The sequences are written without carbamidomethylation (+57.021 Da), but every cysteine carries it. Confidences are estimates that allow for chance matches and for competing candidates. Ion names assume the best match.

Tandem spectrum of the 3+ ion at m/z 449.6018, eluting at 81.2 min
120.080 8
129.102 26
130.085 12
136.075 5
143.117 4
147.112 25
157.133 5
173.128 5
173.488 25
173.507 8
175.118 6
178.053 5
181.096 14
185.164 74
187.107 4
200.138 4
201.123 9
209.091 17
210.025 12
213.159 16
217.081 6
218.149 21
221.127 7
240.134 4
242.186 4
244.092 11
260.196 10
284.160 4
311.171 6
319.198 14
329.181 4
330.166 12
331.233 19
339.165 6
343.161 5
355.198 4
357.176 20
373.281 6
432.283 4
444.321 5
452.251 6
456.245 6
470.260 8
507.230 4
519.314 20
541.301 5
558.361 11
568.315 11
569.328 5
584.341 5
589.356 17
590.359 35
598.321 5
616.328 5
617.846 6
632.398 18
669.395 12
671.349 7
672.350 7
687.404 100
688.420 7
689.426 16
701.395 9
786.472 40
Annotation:
147.11 → y1
218.15 → y2
319.20 → y3
432.28 → y4
519.31 → y5
632.40 → y6
616.33 → b6
129.10 → y1-H2O
130.09 → y1-NH3
200.14 → y2-H2O
201.12 → y2-NH3
240.13 → b2-H2O
598.32 → b6-H2O
Leading candidate: EKVSTAVLSITAK
Match confidence: near certain, 99%
Precursor error: +1.4 ppm
Matched intensity: 20%
Bonds covered: 7 of 12
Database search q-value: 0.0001
Protein: 26S proteasome non-ATPase regulatory subunit 1 (Psmd1, Q3TXS7)
Protein positions: 826-838
Taxon: Mus musculus
Observed mass: 1345.784 Da
Stretches of unproven order: E1-A6
Likely also present: LVENILAK/2 at m/z 450.28, with b2 213.16, y3 331.23, y4 444.32, b4 456.25, y5 558.36, b5 569.33, y6 687.40, y7 786.47

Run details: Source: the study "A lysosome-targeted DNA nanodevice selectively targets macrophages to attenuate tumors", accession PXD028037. Sample source (organism): Mus musculus. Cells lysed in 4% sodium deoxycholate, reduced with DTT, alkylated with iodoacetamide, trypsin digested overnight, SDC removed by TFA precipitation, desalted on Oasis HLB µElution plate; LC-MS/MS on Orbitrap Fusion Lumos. For digestion, trypsin was used. Which instrument and fragmentation? Orbitrap Fusion Lumos and HCD.